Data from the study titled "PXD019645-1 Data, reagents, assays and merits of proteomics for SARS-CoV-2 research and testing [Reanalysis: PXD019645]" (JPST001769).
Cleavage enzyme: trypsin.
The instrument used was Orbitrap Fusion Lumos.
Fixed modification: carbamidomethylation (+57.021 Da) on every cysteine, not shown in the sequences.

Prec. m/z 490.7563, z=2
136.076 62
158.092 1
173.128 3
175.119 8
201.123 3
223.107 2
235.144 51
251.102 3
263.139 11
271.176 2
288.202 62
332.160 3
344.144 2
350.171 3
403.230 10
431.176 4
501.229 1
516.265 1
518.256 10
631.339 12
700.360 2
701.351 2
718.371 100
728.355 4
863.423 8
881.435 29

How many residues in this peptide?
It has 8 residues.

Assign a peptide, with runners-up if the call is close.
VYSLDDIR 99%

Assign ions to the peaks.
y_6	718.371
immonium Y	136.076
y_2	288.202
a_2	235.144
y_7	881.435
y_5	631.339
b_2	263.139
y_3	403.230
y_4	518.256
y_7-H2O	863.423
y_1	175.119
int. SLDD	431.176
int. SL-CO	173.128
int. SL	201.123
b_3-H2O	332.160
b_3	350.171
int. YS	251.102
y_2-NH3	271.176
y_6-NH3	701.351
y_6-H2O	700.360
int. YS-CO	223.107
int. LDD	344.144
y_4-NH3	501.229
y_1-NH3	158.092

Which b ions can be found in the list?
b2 and b3.

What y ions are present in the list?
y1, y2, y3, y4, y5, y6 and y7.

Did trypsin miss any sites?
None were missed.